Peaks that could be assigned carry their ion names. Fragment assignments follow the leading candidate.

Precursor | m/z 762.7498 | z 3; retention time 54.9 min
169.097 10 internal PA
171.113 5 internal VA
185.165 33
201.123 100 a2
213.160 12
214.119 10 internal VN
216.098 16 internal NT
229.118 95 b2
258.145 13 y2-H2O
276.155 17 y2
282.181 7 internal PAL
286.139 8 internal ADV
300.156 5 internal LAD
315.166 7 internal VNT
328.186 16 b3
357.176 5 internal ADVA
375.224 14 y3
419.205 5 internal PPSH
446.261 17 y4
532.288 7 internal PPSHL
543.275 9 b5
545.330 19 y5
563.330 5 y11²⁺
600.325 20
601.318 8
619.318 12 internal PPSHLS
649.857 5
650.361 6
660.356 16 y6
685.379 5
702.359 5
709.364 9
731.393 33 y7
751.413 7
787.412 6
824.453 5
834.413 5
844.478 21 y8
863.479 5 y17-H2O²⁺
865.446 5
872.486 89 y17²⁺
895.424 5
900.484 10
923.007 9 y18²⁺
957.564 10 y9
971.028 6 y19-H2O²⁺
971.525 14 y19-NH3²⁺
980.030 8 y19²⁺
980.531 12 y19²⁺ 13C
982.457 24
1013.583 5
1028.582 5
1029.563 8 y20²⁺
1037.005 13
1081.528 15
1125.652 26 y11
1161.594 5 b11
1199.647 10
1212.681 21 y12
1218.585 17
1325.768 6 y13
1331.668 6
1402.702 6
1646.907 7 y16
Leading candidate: DLVNTPPSHLSPALLADVAVEK
Est. probability: 99%
Close rivals: nothing close
Modifications: none | Formula: C102H168N26O33 | Calculated mass: 2285.2267 Da | Error: +0.4 ppm | Matched intensity: 74% | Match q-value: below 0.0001 | Protein: Probable cytosol aminopeptidase (pepA, Q0RFF5) | Position in protein: 181-202 | Species: Frankia alni
Probable co-eluting peptide: VLGNGDIDVALHVSADAFSASAR (3+, m/z 762.39): b2 213.160, y7 709.364, y9 895.424, y10 982.457, y11 1081.528, y12 1218.585, y13 1331.668, y14 1402.702

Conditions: This sample is of Frankia alni ACN14a origin. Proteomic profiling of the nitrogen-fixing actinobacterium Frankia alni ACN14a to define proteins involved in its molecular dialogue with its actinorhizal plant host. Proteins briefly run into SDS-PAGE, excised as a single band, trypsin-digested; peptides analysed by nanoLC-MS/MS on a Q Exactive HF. Sample details: strain: ACN14a. Digestion protease: trypsin.